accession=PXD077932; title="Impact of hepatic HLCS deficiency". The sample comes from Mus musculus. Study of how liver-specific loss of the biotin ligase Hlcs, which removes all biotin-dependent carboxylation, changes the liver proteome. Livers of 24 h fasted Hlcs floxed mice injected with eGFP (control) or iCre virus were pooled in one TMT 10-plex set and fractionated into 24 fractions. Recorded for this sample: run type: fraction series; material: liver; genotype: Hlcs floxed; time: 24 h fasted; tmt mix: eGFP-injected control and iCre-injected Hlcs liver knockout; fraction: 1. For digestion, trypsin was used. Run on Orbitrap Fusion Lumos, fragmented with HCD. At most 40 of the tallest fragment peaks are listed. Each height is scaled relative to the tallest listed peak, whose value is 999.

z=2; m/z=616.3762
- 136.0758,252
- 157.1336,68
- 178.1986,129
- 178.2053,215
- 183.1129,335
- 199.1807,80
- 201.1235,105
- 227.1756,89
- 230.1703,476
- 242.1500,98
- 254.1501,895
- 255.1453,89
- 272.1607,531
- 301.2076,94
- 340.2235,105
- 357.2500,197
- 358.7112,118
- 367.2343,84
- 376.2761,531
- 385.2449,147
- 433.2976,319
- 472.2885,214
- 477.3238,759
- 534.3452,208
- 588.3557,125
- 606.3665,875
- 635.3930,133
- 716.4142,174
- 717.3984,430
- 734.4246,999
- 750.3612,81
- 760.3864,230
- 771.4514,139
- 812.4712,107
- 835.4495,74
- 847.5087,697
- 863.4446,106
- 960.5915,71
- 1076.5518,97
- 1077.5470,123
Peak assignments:
376.2761	y1
477.3238	y2
606.3665	y3
734.4246	y4
847.5087	y5
960.5915	y6
201.1235	b2
272.1607	b3
385.2449	b4
588.3557	y3-H2O
716.4142	y4-H2O
717.3984	y4-NH3
358.7112	y4-H2O(2+)
472.2885	y6-NH3(2+)
183.1129	b2-H2O
254.1501	b3-H2O
367.2343	b4-H2O
357.2500	a4
199.1807	int LL-CO
227.1756	int LL
242.1500	int LQ
230.1703	intact tag
Interpretation: LSALLQETK[TMT6plex], almost certain, 99%
Molecular formula: C52[13C]4H99N12[15N]O17; Theoretical neutral mass: 1230.7386 Da; Error: -0.6 ppm; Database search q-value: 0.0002; From protein: General vesicular transport factor p115 (Uso1, Q9Z1Z0); Residues: 850-858; Precursor neutral mass: 1230.738 Da; Order taken from the database: L1-S2